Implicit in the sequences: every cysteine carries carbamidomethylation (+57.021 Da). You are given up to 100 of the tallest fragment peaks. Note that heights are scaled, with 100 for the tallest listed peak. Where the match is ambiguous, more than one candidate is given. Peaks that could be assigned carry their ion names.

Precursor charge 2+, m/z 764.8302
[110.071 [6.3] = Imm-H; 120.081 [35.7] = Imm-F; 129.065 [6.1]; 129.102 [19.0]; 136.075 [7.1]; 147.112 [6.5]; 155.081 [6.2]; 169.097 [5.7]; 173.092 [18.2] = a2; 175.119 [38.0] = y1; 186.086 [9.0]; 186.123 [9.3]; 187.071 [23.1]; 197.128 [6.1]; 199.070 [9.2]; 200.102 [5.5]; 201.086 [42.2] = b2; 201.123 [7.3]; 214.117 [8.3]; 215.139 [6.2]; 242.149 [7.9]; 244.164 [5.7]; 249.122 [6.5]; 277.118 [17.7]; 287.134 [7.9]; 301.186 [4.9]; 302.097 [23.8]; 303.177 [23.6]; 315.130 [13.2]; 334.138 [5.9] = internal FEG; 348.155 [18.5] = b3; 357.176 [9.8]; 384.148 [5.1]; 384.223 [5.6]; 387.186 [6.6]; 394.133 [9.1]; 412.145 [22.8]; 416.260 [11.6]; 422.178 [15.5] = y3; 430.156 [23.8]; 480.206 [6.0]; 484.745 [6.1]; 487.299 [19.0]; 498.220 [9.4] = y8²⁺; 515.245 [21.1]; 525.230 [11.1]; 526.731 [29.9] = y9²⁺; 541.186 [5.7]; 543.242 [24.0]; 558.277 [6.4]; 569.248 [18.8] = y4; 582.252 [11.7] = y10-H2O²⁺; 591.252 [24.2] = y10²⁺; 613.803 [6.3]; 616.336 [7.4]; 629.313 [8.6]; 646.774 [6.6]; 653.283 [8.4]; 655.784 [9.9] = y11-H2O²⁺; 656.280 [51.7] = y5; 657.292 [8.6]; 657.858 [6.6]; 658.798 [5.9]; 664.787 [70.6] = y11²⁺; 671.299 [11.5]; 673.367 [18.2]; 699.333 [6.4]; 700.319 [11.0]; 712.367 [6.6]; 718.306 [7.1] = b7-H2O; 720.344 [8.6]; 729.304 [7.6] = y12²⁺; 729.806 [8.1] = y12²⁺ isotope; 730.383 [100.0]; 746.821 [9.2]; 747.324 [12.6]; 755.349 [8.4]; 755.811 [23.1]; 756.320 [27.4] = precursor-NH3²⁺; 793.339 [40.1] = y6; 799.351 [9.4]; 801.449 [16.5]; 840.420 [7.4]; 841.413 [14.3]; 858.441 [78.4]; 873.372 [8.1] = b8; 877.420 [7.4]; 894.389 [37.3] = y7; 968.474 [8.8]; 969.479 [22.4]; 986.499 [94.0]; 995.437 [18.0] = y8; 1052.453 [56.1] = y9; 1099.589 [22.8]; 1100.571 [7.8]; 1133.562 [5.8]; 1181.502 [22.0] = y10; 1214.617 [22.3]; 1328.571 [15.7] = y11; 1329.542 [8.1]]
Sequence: AEFEGTTHSFSCR (very strong)
PTMs: only the fixed ones
Precursor mass error: +3.0 ppm
Intensity explained: 39%
Cleavages seen: 11 of 12
Precursor neutral mass: 1527.646 Da

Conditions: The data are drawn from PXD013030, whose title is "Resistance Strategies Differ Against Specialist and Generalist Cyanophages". Sample details: organism: Synechococcus; treatment: cyanophage infection. For digestion, trypsin was used. Spectra from Q Exactive, fragmentation method HCD.